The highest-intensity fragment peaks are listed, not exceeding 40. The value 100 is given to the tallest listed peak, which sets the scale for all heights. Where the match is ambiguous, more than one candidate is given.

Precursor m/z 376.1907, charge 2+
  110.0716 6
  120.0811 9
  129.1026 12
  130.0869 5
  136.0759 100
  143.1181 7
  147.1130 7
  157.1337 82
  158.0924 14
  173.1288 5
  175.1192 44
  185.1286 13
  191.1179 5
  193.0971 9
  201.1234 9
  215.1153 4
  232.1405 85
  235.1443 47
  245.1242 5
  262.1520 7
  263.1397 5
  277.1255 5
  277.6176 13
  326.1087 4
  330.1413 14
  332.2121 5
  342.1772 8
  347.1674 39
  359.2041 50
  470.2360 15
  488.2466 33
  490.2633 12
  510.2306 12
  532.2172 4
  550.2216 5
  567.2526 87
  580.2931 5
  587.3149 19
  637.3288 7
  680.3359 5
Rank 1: ALGYN[Deamidated]GR
How sure: firm
PTMs: deamidation on N5
Calculated monoisotopic mass: 750.3661 Da
Matched intensity: 61%
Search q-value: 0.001
Measured neutral mass: 750.367 Da
Residues the ladder does not order: none
Labelled peaks:
  110.0716 6 = unassigned
  120.0811 9 = unassigned
  129.1026 12 = unassigned
  130.0869 5 = unassigned
  136.0759 100 = imm Y
  143.1181 7 = unassigned
  147.1130 7 = unassigned
  157.1337 82 = a2
  158.0924 14 = y1-NH3
  173.1288 5 = unassigned
  175.1192 44 = y1
  185.1286 13 = b2
  191.1179 5 = unassigned
  193.0971 9 = unassigned
  201.1234 9 = unassigned
  215.1153 4 = y2-NH3
  232.1405 85 = y2
  235.1443 47 = unassigned
  245.1242 5 = unassigned
  262.1520 7 = unassigned
  263.1397 5 = unassigned
  277.1255 5 = unassigned
  277.6176 13 = unassigned
  326.1087 4 = unassigned
  330.1413 14 = y3-NH3
  332.2121 5 = unassigned
  342.1772 8 = unassigned
  347.1674 39 = y3
  359.2041 50 = unassigned
  470.2360 15 = unassigned
  488.2466 33 = unassigned
  490.2633 12 = unassigned
  510.2306 12 = y4
  532.2172 4 = unassigned
  550.2216 5 = y5-NH3
  567.2526 87 = y5
  580.2931 5 = unassigned
  587.3149 19 = unassigned
  637.3288 7 = unassigned
  680.3359 5 = y6

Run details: The biological source of the sample is Moorella thermoacetica ATCC 39073. Conditions of this sample: strain: ATCC 39073. Digestion of the proteins employed trypsin. Instrument: Orbitrap Fusion Lumos, HCD.